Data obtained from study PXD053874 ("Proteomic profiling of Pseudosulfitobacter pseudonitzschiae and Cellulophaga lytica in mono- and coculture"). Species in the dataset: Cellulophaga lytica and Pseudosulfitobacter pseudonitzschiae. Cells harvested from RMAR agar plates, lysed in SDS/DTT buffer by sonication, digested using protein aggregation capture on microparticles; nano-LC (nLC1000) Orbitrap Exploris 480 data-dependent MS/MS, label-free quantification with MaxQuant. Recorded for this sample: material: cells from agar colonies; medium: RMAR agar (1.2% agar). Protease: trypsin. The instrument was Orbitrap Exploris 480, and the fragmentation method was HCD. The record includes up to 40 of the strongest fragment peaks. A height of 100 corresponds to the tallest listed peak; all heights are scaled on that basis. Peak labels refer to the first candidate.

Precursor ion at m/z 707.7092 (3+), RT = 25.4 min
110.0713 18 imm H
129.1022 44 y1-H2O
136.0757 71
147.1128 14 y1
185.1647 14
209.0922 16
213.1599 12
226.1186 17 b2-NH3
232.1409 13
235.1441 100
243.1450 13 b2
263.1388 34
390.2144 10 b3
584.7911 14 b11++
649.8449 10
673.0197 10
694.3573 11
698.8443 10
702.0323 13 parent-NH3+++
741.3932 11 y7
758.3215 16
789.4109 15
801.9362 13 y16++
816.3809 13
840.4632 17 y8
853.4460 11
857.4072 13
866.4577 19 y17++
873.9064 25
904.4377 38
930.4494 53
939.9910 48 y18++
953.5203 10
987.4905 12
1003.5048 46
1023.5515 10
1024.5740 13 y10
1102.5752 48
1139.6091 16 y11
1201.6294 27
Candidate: NKFEALAAHDAIVESHGALK
Assignment confidence: 90%
Close rivals: n/a
Modifications: none | Error: +2.0 ppm | Bond coverage: 9 of 19 | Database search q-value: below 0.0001 | Protein: Fumarate hydratase class II (fumC, F0RAG1) | Organism: Cellulophaga lytica | Order not fixed by the main ion series: N1-K2, A5-H9, E14-L19